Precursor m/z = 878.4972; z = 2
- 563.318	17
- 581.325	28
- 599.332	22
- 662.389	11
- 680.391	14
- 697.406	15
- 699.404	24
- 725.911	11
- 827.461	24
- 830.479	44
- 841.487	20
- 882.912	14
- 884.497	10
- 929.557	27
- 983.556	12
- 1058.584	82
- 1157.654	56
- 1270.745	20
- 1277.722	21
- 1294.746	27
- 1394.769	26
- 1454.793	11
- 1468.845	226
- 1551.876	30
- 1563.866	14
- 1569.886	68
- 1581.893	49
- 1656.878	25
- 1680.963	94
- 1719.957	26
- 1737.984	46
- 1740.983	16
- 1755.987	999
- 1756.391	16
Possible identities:
1. VSTPTLVEVSRNLGKVG	secure, 99%
Protein match: Albumin (ALB, P02768)
Residues whose order the peaks leave open: V1-S2, P4-T5, S10-K15
Ion assignments: 830.479 y8, 929.557 y9, 1058.584 y10, 1157.654 y11, 1270.745 y12, 1468.845 y14, 1569.886 y15, 599.332 b6, 827.461 b8, 1581.893 b15, 1680.963 b16, 725.911 y14-18^2, 1551.876 y15-18, 581.325 b6-18, 680.391 b7-18, 1563.866 b15-18, 1755.987 precursor

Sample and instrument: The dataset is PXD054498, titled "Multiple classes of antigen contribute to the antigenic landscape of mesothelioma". The sample was sourced from Homo sapiens. The sample: material: pleural effusion cells; clinical group: epithelioid malignant pleural mesothelioma; extract: HLA class I peptides (W6/32 immunoprecipitation). Was there a digestion step? No, the peptides were measured without protease treatment. Which instrument? Bruker Daltonics timsTOF series.